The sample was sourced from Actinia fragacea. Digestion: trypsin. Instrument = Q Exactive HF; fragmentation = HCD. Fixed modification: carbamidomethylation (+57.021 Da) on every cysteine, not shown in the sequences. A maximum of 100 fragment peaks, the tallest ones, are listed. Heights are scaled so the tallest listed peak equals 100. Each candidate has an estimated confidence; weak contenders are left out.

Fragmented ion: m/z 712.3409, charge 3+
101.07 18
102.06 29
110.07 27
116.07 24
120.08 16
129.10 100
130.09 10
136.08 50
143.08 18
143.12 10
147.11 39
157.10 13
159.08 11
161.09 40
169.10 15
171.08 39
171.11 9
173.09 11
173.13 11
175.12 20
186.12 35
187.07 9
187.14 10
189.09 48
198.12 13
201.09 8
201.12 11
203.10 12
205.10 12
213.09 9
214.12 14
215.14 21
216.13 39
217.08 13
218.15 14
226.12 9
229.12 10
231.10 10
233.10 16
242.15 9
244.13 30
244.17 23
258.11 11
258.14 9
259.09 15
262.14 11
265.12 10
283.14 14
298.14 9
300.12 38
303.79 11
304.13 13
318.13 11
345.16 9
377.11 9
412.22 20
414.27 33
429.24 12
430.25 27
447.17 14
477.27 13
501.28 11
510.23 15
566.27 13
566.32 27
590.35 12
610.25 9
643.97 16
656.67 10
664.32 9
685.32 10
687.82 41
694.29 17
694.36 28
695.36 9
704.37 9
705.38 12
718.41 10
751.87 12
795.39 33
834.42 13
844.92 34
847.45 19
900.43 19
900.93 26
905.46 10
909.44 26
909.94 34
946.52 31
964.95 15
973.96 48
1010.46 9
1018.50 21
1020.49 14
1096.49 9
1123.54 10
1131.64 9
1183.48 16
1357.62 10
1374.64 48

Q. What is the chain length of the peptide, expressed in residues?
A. The peptide is 19 residues long.

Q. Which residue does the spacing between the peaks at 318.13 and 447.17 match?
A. Peak-to-peak difference 129.04; matches glutamate (E), residue mass 129.04.

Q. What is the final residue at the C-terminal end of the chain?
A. K = lysine.

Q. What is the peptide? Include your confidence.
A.
1) STEEVSKPEQDAEDISKDK: 99%

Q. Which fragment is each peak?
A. y1 147.11; y2 262.14; y4 477.27; y5 590.35; y6 705.38; y7 834.42; y8 905.46; y9 1020.49; y12 1374.64; y12++ 687.82; y13++ 751.87; y14++ 795.39; y15++ 844.92; y16++ 909.44; y17++ 973.96; b2 189.09; b3 318.13; b4 447.17; y1-H2O 129.10; y1-NH3 130.09; y2-H2O 244.13; y12-NH3 1357.62; y16-H2O++ 900.43; y16-NH3++ 900.93; y17-H2O++ 964.95; b2-H2O 171.08; b3-H2O 300.12; a2 161.09; immonium Q 101.07; immonium E 102.06; y16++ iso1 909.94

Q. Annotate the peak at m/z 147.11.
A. It is y1 at m/z 147.11: the last residue (K), charge 1+.

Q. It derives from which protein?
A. STE20-like serine/threonine-protein kinase isoform X1 (LOC116304580, A0A6P8IVR7, Actinia tenebrosa), residues 405 to 423.